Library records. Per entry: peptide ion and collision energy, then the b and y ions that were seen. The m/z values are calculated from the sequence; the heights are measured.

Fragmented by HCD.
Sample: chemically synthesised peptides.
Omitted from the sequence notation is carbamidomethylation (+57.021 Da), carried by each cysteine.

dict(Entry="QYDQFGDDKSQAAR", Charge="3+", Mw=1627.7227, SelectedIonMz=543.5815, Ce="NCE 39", peak_list=[(175.119, 34, "y1"), (246.156, 8, "y2"), (317.193, 23, "y3"), (330.693, 8, "y6++"), (388.206, 16, "y7++"), (407.156, 9, "b3"), (445.252, 25, "y4"), (474.231, 22, "y9++"), (532.284, 100, "y5"), (547.765, 11, "y10++"), (660.379, 24, "y6"), (775.406, 16, "y7"), (890.433, 3, "y8"), (947.454, 20, "y9"), (1094.522, 8, "y10")])

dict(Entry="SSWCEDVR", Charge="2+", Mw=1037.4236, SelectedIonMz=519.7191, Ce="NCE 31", peak_list=[(175.071, 12, "b2"), (175.119, 11, "y1"), (274.187, 65, "y2"), (339.647, 3, "y5++"), (361.151, 2, "b3"), (389.214, 9, "y3"), (432.687, 14, "y6++"), (518.257, 27, "y4"), (678.288, 100, "y5"), (864.367, 38, "y6"), (951.399, 3, "y7")])

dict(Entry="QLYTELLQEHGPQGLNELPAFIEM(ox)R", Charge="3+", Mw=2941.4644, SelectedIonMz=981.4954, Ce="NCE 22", peak_list=[(175.119, 1, "y1"), (242.150, 18, "b2"), (322.154, 2, "y2"), (405.213, 8, "b3"), (440.223, 26, "y7++"), (451.197, 7, "y3"), (496.765, 5, "y8++"), (506.261, 2, "b4"), (564.281, 6, "y4"), (635.304, 4, "b5"), (703.361, 2, "y12++"), (711.349, 5, "y5"), (748.388, 5, "b6"), (769.386, 6, "b13++"), (782.387, 2, "y6"), (797.897, 5, "b14++"), (815.917, 2, "y14++"), (844.427, 9, "y15++"), (854.439, 9, "b15++"), (861.472, 5, "b7"), (879.439, 100, "y7"), (911.460, 8, "b16++"), (912.957, 6, "y16++"), (977.478, 9, "y17++"), (989.530, 2, "b8"), (992.523, 12, "y8"), (1032.523, 34, "b18++"), (1041.507, 11, "y18++"), (1098.049, 11, "y19++"), (1121.566, 5, "y9"), (1154.591, 7, "y20++"), (1190.103, 2, "b21++"), (1219.113, 4, "y21++"), (1235.609, 8, "y10"), (1269.636, 9, "y22++"), (1351.168, 18, "y23++"), (1405.714, 2, "y12")])

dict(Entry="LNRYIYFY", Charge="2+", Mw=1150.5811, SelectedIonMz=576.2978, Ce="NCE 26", peak_list=[(182.081, 57, "y1"), (329.150, 44, "y2"), (330.695, 2, "b5++"), (384.235, 2, "b3"), (412.227, 5, "b6++"), (485.761, 5, "b7++"), (492.213, 6, "y3"), (547.299, 6, "b4"), (660.383, 36, "b5"), (823.446, 100, "b6"), (924.461, 3, "y6"), (970.515, 69, "b7"), (1038.504, 5, "y7")])

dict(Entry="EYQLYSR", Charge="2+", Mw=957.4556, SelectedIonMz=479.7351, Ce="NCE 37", peak_list=[(175.119, 41, "y1"), (262.151, 54, "y2"), (293.113, 4, "b2"), (421.172, 2, "b3"), (425.214, 100, "y3"), (538.298, 96, "y4"), (666.357, 64, "y5"), (829.420, 5, "y6")])

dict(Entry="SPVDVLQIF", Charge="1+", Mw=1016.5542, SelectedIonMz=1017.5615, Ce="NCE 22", peak_list=[(284.160, 1, "b3"), (399.187, 5, "b4"), (407.229, 3, "y3"), (498.256, 26, "b5"), (520.313, 3, "y4"), (611.340, 33, "b6"), (619.381, 1, "y5"), (734.408, 2, "y6"), (739.398, 58, "b7"), (852.483, 100, "b8")])

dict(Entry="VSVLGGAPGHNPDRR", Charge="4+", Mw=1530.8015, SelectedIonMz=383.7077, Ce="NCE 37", peak_list=[(166.114, 12, "y2++"), (175.119, 100, "y1"), (187.108, 56, "b2"), (265.472, 3, "y6+++"), (316.830, 11, "y8+++"), (329.175, 4, "y5++"), (331.220, 75, "y2"), (397.704, 23, "y6++"), (426.215, 64, "y7++"), (474.742, 99, "y8++"), (510.260, 11, "y9++"), (538.771, 20, "y10++"), (543.300, 10, "y4"), (567.282, 90, "y11++"), (623.824, 34, "y12++"), (657.343, 11, "y5")])

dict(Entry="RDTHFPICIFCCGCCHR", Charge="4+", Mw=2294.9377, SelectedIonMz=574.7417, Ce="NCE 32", peak_list=[(175.119, 23, "y1"), (255.625, 28, "b4++"), (272.135, 9, "b2"), (312.178, 12, "y2"), (316.623, 3, "y4++"), (329.159, 26, "b5++"), (345.134, 4, "y5++"), (373.183, 5, "b3"), (377.685, 12, "b6++"), (425.149, 7, "y6++"), (434.227, 21, "b7++"), (472.209, 20, "y3"), (505.165, 13, "y7++"), (510.242, 100, "b4"), (514.243, 47, "b8++"), (547.219, 21, "y12+++"), (570.785, 19, "b9++"), (578.699, 27, "y8++"), (632.239, 13, "y4"), (635.241, 14, "y9++"), (644.319, 5, "b10++"), (657.310, 62, "b5"), (689.261, 41, "y5"), (715.256, 51, "y10++"), (724.334, 4, "b11++"), (771.798, 17, "y11++"), (820.325, 35, "y12++"), (867.447, 5, "b7"), (893.859, 3, "y13++"), (1009.322, 45, "y7"), (1156.390, 51, "y8"), (1269.474, 10, "y9"), (1429.505, 9, "y10")])

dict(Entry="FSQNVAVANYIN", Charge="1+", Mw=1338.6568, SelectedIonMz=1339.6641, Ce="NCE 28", peak_list=[(235.108, 3, "b2"), (246.145, 6, "y2"), (363.166, 10, "b3"), (409.208, 5, "y3"), (477.209, 32, "b4"), (523.251, 5, "y4"), (576.278, 87, "b5"), (594.288, 11, "y5"), (647.315, 100, "b6"), (693.357, 17, "y6"), (746.383, 94, "b7"), (764.394, 22, "y7"), (817.420, 47, "b8"), (863.462, 4, "y8"), (931.463, 29, "b9"), (977.505, 5, "y9"), (1094.526, 89, "b10"), (1105.564, 2, "y10"), (1207.611, 13, "b11")])

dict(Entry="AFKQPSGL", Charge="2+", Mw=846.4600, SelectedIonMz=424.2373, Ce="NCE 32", peak_list=[(132.102, 38, "y1"), (189.123, 31, "y2"), (219.113, 10, "b2"), (276.155, 10, "y3"), (286.663, 2, "b5++"), (330.179, 1, "b6++"), (347.208, 6, "b3"), (373.208, 100, "y4"), (388.719, 3, "y7++"), (475.266, 25, "b4"), (501.267, 9, "y5"), (572.319, 1, "b5"), (629.362, 68, "y6"), (659.351, 2, "b6"), (716.373, 3, "b7"), (776.430, 11, "y7")])

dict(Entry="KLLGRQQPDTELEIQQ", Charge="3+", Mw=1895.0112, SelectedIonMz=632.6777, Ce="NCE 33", peak_list=[(147.076, 100, "y1"), (242.186, 2, "b2"), (275.135, 8, "y2"), (355.270, 1, "b3"), (388.219, 1, "y3"), (518.799, 6, "b9++"), (569.322, 5, "b10++"), (633.844, 40, "b11++"), (690.386, 29, "b12++"), (696.452, 2, "b6"), (754.907, 56, "b13++"), (811.449, 6, "b14++"), (824.510, 9, "b7"), (860.436, 2, "y7"), (1036.590, 3, "b9"), (1266.680, 3, "b11"), (1508.807, 1, "b13")])

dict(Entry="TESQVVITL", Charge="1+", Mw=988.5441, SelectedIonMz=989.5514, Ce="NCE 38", peak_list=[(231.098, 100, "b2"), (233.150, 9, "y2"), (318.130, 21, "b3"), (446.188, 40, "b4"), (545.257, 38, "b5"), (644.325, 5, "b6")])

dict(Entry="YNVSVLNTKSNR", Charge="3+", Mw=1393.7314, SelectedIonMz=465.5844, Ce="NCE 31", peak_list=[(175.119, 5, "y1"), (278.114, 69, "b2"), (289.162, 3, "y2"), (303.172, 4, "y5++"), (360.193, 22, "y6++"), (376.194, 22, "y3"), (416.735, 60, "y7++"), (466.270, 46, "y8++"), (504.289, 21, "y4"), (509.786, 100, "y9++"), (510.280, 42, "b9++"), (559.320, 55, "y10++"), (605.337, 34, "y5"), (616.341, 21, "y11++"), (719.379, 66, "y6"), (832.464, 54, "y7"), (931.532, 13, "y8"), (1018.564, 28, "y9"), (1019.552, 14, "b9")])